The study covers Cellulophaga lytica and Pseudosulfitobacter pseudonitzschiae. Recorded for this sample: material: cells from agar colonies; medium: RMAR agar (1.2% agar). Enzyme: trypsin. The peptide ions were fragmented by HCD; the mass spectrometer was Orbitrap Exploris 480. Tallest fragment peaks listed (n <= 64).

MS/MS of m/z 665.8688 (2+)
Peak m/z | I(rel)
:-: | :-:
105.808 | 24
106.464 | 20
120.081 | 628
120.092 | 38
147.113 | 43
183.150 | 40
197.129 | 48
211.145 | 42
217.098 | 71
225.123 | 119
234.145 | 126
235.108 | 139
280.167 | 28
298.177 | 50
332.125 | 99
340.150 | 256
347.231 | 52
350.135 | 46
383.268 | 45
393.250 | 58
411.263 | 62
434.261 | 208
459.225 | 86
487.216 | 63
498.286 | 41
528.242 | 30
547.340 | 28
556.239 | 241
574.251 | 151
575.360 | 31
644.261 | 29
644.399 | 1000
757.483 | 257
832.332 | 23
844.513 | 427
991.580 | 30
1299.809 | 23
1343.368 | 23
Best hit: (-17.03)-QLDFSLPISLSK
Conf.: high
Calculated monoisotopic mass: 1329.7180 Da
Mass error: +3.8 ppm
Matched intensity: 92%
Bond coverage: 10 of 11
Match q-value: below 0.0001
From protein: FixH family protein (Celly_2054, F0REA1)
Protein's organism: Cellulophaga lytica
Residues whose order the peaks leave open: Q1-L2
Fragment matches:
ion	m/z
y6+	644.399
immonium F	120.081
y8+	844.513
y7+	757.483
b3+	340.150
b5-H2O+	556.239
y4+	434.261
b5+	574.251
int. FS	235.108
y2+	234.145
b2+	225.123
int. DFS-H2O	332.125
a4+	459.225
int. FS-H2O	217.098
b4+	487.216
int. SLPI	411.263
y3+	347.231
int. SLP	298.177
a2+	197.129
int. DFS	350.135
y1+	147.113
int. LP	211.145
int. LP-CO	183.150
y9+	991.580
int. SLP-H2O	280.167
y5+	547.340